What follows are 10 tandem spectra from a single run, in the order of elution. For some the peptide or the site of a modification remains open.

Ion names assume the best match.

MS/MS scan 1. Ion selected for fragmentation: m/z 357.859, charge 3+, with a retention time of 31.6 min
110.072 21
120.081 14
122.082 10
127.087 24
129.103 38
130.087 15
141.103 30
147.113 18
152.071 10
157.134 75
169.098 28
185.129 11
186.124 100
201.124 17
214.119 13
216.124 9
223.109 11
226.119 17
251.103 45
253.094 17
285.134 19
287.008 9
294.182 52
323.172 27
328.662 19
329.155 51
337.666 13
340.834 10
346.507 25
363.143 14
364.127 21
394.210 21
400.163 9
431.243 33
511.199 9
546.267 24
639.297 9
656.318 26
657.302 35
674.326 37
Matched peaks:
| m/z | ion |
|---|---|
| 147.113 | y1 +K |
| 294.182 | y2 +F |
| 431.243 | y3 +H |
| 216.124 | y3++ |
| 546.267 | y4 +D |
| 674.326 | y5 +Q |
| 337.666 | y5++ |
| 394.210 | y6++ +L |
| 214.119 | b2 +NV |
| 129.103 | y1-H2O |
| 130.087 | y1-NH3 |
| 656.318 | y5-H2O |
| 657.302 | y5-NH3 |
| 328.662 | y5-H2O++ |
| 329.155 | y5-NH3++ |
| 186.124 | a2 |
| 157.134 | internal AL-CO |
| 185.129 | internal AL |
| 253.094 | internal DH |
| 285.134 | internal HF |
| 400.163 | internal DHF |
| 110.072 | imm. H |
| 120.081 | imm. F |
Match: NVALQDHFK, almost certain
Chemical formula: C48H74N14O14 | Theoretical neutral mass: 1070.5509 Da

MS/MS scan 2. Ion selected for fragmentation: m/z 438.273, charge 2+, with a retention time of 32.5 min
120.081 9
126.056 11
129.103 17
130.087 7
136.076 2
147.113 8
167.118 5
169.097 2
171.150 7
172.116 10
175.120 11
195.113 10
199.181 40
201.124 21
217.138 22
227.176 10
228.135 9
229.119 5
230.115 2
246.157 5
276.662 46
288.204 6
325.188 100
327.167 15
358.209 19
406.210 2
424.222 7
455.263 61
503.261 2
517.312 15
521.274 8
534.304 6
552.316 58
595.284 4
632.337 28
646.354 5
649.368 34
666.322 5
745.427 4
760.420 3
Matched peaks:
| m/z | ion |
|---|---|
| 147.113 | y1 +K |
| 358.209 | y4 +PGG |
| 455.263 | y5 +P |
| 228.135 | y5++ |
| 552.316 | y6 +P |
| 276.662 | y6++ |
| 649.368 | y7 +P |
| 325.188 | y7++ |
| 227.176 | b2 +LL |
| 129.103 | y1-H2O |
| 130.087 | y1-NH3 |
| 632.337 | y7-NH3 |
| 745.427 | y8-NH3 |
| 199.181 | a2 |
| 167.118 | internal PP-CO |
| 195.113 | internal PP |
| 406.210 | internal PPPGG |
| 503.261 | internal PPPPGG |
Match: LLPPPPGGK, almost certain
Chemical formula: C42H70N10O10 | Theoretical neutral mass: 874.5276 Da

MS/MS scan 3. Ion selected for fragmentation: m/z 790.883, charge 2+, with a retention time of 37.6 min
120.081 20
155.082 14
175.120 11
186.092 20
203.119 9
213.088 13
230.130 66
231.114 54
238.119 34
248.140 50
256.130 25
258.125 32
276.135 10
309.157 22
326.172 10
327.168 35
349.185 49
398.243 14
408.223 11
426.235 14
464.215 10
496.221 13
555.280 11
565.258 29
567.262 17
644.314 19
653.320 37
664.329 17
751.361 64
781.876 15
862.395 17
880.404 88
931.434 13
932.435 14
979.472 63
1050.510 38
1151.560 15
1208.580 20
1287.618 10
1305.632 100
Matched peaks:
| m/z | ion |
|---|---|
| 175.120 | y1 +R |
| 349.185 | y3 +SS |
| 464.215 | y4 +D |
| 565.258 | y5 +T |
| 664.329 | y6 +V |
| 751.361 | y7 +S |
| 880.404 | y8 +E |
| 979.472 | y9 +V |
| 1050.510 | y10 +A |
| 1151.560 | y11 +T |
| 1208.580 | y12 +G |
| 1305.632 | y13 +P |
| 653.320 | y13++ |
| 276.135 | b2 +QF |
| 862.395 | y8-H2O |
| 1287.618 | y13-H2O |
| 644.314 | y13-H2O++ |
| 258.125 | b2-H2O |
| 248.140 | a2 |
| 781.876 | precursor-H2O++ |
| 155.082 | internal PG |
| 238.119 | internal PGT-H2O |
| 256.130 | internal PGT |
| 327.168 | internal PGTA |
| 426.235 | internal PGTAV |
| 555.280 | internal PGTAVE |
| 120.081 | imm. F |
Match: QFPGTAVESVTDSSR, almost certain
Chemical formula: C66H105N19O26 | Theoretical neutral mass: 1579.7478 Da

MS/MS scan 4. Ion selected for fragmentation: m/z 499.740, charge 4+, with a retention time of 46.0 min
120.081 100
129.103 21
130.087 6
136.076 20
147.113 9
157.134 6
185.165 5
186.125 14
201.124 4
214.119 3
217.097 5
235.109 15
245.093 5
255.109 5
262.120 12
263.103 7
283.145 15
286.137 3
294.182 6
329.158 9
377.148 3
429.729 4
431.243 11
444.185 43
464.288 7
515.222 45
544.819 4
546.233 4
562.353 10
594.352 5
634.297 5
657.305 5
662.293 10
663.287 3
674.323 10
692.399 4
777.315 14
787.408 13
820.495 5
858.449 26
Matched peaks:
| m/z | ion |
|---|---|
| 147.113 | y1 +K |
| 294.182 | y2 +F |
| 431.243 | y3 +H |
| 674.323 | y5 +QD |
| 787.408 | y6 +L |
| 858.449 | y7 +A |
| 429.729 | y7++ |
| 329.158 | b3 +DRG |
| 444.185 | b4 +D |
| 515.222 | b5 +A |
| 662.293 | b6 +F |
| 777.315 | b7 +D |
| 129.103 | y1-H2O |
| 130.087 | y1-NH3 |
| 657.305 | y5-NH3 |
| 255.109 | b2-NH3 |
| 634.297 | a6 |
| 186.125 | internal NV-CO |
| 214.119 | internal NV |
| 235.109 | internal FD-CO |
| 262.120 | internal FN |
| 263.103 | internal FD |
| 377.148 | internal DFN |
| 120.081 | imm. F |
Match: DRGDAFDFNVALQDHFK as its M+1 isotope, more likely than not or DRGDAFDFN[+0.9840]VALQDHFK, less likely

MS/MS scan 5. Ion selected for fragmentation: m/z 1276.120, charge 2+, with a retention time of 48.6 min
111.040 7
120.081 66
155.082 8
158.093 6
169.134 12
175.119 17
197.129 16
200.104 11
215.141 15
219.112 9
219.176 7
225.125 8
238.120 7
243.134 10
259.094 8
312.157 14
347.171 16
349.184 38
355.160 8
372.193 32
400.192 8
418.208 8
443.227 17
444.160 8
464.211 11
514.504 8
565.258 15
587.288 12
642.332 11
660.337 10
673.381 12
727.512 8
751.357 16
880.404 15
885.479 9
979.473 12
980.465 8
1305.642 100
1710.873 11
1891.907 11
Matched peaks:
| m/z | ion |
|---|---|
| 175.119 | y1 +R |
| 349.184 | y3 +SS |
| 464.211 | y4 +D |
| 565.258 | y5 +T |
| 751.357 | y7 +SV |
| 880.404 | y8 +E |
| 979.473 | y9 +V |
| 1305.642 | y13 |
| 1891.907 | y18 |
| 243.134 | b2 +EL |
| 660.337 | b6 |
| 158.093 | y1-NH3 |
| 225.125 | b2-H2O |
| 372.193 | b3-H2O |
| 443.227 | b4-H2O |
| 642.332 | b6-H2O |
| 215.141 | a2 |
| 155.082 | internal PG |
| 169.134 | internal PV-CO |
| 197.129 | internal PV |
| 200.104 | internal AQ |
| 219.112 | internal FA |
| 312.157 | internal PVD |
| 347.171 | internal FAQ |
| 418.208 | internal FAQA |
| 587.288 | internal PVDQF |
| 120.081 | imm. F |
Match: ELFAQAPVDQFPGTAVESVTDSSR, highly likely
Chemical formula: C111H171N29O40 | Theoretical neutral mass: 2550.2238 Da

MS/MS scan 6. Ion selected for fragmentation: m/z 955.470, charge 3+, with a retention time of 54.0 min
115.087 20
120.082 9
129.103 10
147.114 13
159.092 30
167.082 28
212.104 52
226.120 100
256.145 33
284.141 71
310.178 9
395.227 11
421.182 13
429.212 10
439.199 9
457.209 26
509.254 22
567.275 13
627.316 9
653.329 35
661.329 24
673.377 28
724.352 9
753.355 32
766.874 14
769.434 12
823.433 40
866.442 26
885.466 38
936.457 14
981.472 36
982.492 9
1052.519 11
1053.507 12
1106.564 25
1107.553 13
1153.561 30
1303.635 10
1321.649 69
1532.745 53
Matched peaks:
| m/z | ion |
|---|---|
| 147.114 | y1 +K |
| 395.227 | y3 +FT |
| 567.275 | y5 +GD |
| 284.141 | y5++ |
| 753.355 | y6 +W |
| 866.442 | y7 +I |
| 981.472 | y8 +D |
| 1052.519 | y9 +A |
| 1153.561 | y10 +T |
| 1321.649 | y12 +PA |
| 661.329 | y12++ |
| 1532.745 | y14 +PN |
| 766.874 | y14++ |
| 627.316 | b8 |
| 724.352 | b9 +P |
| 823.433 | b10 +V |
| 1106.564 | b12 +PW |
| 129.103 | y1-H2O |
| 1303.635 | y12-H2O |
| 212.104 | internal PN |
| 226.120 | internal GAP |
| 457.209 | internal PSSGGA |
| 120.082 | imm. F |
| 159.092 | imm. W |
Match: VAPSSGGAPVPWPQ[+0.9840]PNPATADIWGDFTK, highly likely or VAPSSGGAPVPWPQPNPATADIWGDFTK as its M+1 isotope, less likely
Chemical formula: C132H190N32O40 | Theoretical neutral mass: 2863.3817 Da

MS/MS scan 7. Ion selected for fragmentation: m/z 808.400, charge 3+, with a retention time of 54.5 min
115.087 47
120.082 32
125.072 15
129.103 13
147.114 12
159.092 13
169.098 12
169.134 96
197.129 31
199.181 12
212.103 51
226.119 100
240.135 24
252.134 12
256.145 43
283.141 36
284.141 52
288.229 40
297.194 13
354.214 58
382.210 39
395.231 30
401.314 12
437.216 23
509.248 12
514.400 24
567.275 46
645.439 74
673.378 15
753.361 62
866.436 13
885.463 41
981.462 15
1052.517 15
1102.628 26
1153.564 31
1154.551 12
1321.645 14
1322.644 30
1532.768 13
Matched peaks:
| m/z | ion |
|---|---|
| 147.114 | y1 +K |
| 395.231 | y3 +FT |
| 567.275 | y5 +GD |
| 284.141 | y5++ |
| 753.361 | y6 +W |
| 866.436 | y7 +I |
| 981.462 | y8 +D |
| 1052.517 | y9 +A |
| 1153.564 | y10 +T |
| 1321.645 | y12 +PA |
| 1532.768 | y14 +PN |
| 1154.551 | y21++ |
| 283.141 | b4 |
| 382.210 | b5 +V |
| 129.103 | y1-H2O |
| 354.214 | a5 |
| 226.119 | internal GAP |
| 437.216 | internal PQPN |
| 509.248 | internal PWPQ |
| 120.082 | imm. F |
| 159.092 | imm. W |
| 1322.644 | y12 13C |
Match: GGAPVPWPQPNPATADIWGDFTK as its M+1 isotope, more likely than not or GGAPVPWPQ[+0.9840]PNPATADIWGDFTK, less likely or GGAPVPWPQPN[+0.9840]PATADIWGDFTK, less likely

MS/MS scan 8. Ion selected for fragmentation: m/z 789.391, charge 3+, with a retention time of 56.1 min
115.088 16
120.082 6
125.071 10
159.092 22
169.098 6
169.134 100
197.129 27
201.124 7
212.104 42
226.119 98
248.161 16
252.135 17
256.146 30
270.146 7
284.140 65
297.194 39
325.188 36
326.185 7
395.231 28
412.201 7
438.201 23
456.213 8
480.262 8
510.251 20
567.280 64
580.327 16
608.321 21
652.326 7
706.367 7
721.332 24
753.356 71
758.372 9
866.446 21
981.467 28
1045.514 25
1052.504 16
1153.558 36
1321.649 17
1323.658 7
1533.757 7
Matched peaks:
| m/z | ion |
|---|---|
| 248.161 | y2 +TK |
| 395.231 | y3 +F |
| 567.280 | y5 +GD |
| 284.140 | y5++ |
| 753.356 | y6 +W |
| 866.446 | y7 +I |
| 981.467 | y8 +D |
| 1052.504 | y9 +A |
| 1153.558 | y10 +T |
| 1321.649 | y12 +PA |
| 226.119 | b3 +GAP |
| 325.188 | b4 +V |
| 608.321 | b6 +PW |
| 1045.514 | b10 |
| 652.326 | y12-H2O++ |
| 297.194 | a4 |
| 580.327 | a6 |
| 169.098 | internal AP |
| 169.134 | internal PV-CO |
| 197.129 | internal PV |
| 252.135 | internal PAT-H2O |
| 270.146 | internal PAT |
| 412.201 | internal WPQ |
| 438.201 | internal PQPN[+0.9840] |
| 456.213 | internal PATAD |
| 480.262 | internal PVPW |
| 721.332 | internal PWPQPN[+0.9840] |
| 120.082 | imm. F |
| 159.092 | imm. W |
Match: GAPVPWPQPN[+0.9840]PATADIWGDFTK, about even or GAPVPWPQ[+0.9840]PNPATADIWGDFTK, about even

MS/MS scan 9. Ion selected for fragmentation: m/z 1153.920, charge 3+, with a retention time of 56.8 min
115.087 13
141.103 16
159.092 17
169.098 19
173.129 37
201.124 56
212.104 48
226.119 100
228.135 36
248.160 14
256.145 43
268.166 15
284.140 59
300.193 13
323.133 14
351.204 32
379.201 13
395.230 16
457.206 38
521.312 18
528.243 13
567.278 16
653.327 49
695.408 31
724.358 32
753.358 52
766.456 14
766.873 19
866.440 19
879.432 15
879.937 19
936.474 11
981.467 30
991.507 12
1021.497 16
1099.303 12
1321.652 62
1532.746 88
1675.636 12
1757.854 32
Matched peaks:
| m/z | ion |
|---|---|
| 248.160 | y2 +TK |
| 395.230 | y3 +F |
| 567.278 | y5 +GD |
| 284.140 | y5++ |
| 753.358 | y6 +W |
| 866.440 | y7 +I |
| 981.467 | y8 +D |
| 1321.652 | y12 |
| 1532.746 | y14 +PN |
| 766.873 | y14++ |
| 1757.854 | y16 +PQ |
| 879.432 | y16++ |
| 201.124 | b2 +SL |
| 300.193 | b3 +V |
| 695.408 | b7 |
| 766.456 | b8 +A |
| 173.129 | a2 |
| 141.103 | internal PA-CO |
| 169.098 | internal PA |
| 212.104 | internal PN |
| 226.119 | internal QP |
| 228.135 | internal VQ |
| 268.166 | internal PAV |
| 457.206 | internal PSSGGA |
| 159.092 | imm. W |
| 879.937 | y16++ 13C |
Match: SLVQPAVAPSSGGAPVPWPQPNPATADIWGDFTK as its M+1 isotope, highly likely
Chemical formula: C159H236N40O47 | Theoretical neutral mass: 3457.7307 Da

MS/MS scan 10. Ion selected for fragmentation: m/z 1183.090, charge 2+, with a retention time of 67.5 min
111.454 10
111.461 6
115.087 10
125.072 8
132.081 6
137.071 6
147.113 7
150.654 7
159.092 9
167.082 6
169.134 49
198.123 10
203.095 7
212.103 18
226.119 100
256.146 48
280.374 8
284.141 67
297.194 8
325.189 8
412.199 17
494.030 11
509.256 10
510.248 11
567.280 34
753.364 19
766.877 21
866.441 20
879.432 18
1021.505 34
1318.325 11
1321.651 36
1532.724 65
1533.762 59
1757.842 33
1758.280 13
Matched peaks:
| m/z | ion |
|---|---|
| 147.113 | y1 +K |
| 567.280 | y5 |
| 753.364 | y6 +W |
| 866.441 | y7 +I |
| 1321.651 | y12 |
| 1532.724 | y14 +PN |
| 766.877 | y14++ |
| 1757.842 | y16 +PQ |
| 879.432 | y16++ |
| 226.119 | b3 +GAP |
| 325.189 | b4 +V |
| 198.123 | a3 |
| 297.194 | a4 |
| 212.103 | internal PN |
| 256.146 | internal PW-CO |
| 284.141 | internal PW |
| 412.199 | internal WPQ |
| 509.256 | internal PWPQ |
| 159.092 | imm. W |
Match: GAPVPWPQPNPATADIWGDFTK, highly likely
Chemical formula: C111H157N27O31 | Theoretical neutral mass: 2364.1539 Da

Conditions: Organism(s): Homo sapiens. Ions fragmented via HCD.